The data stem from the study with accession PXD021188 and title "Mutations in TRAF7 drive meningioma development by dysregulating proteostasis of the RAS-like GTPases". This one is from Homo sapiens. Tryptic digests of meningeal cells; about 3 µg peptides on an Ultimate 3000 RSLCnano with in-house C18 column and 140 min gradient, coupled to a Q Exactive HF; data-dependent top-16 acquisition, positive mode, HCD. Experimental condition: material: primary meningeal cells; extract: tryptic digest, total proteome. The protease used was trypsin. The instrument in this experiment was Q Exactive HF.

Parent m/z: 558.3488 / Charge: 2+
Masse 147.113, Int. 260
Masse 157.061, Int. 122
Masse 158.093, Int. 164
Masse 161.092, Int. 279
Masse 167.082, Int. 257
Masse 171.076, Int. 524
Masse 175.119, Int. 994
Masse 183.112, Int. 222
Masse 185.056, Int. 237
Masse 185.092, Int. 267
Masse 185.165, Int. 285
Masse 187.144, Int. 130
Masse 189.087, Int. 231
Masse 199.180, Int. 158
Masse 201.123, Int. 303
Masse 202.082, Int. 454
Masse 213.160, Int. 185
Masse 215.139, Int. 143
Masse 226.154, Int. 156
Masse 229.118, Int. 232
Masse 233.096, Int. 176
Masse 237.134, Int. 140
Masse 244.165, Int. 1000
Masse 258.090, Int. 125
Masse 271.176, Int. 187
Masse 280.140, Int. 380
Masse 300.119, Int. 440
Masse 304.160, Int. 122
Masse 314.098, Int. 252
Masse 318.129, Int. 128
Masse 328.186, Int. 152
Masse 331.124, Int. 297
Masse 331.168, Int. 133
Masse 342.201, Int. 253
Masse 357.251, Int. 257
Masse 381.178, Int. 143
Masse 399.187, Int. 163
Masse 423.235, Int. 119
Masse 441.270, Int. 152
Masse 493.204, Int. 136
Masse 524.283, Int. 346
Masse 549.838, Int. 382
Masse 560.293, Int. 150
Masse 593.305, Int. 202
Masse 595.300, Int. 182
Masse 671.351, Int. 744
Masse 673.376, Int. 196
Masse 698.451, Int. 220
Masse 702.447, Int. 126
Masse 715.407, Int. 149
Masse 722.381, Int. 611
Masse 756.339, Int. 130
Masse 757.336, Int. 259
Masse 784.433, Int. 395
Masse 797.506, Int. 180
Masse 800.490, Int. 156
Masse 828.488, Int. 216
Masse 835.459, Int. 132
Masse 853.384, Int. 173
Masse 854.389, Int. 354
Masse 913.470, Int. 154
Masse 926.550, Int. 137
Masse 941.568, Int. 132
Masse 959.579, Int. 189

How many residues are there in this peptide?
10 residues.

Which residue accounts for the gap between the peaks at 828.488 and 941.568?
Measured gap 113.080 versus residue mass 113.084: a match to leucine or isoleucine (L/I).

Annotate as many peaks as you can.
158.093: y1-NH3, 175.119: y1, 271.176: y2-NH3, 549.838: prec-NH3++, 702.447: y6, 715.407: b7, 797.506: y7-H2O, 800.490: a8, 828.488: b8, 941.568: b9, 959.579: y9

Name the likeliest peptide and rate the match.
RGSLITSLLR
Estimated confidence: high

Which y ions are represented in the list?
y1, y6 and y9.

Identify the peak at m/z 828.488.
m/z 828.488 is b8: the first 8 residues (RGSLITSL), charge 1+.

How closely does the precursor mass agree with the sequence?
The theoretical m/z is 558.3484, which gives an error of +0.7 ppm.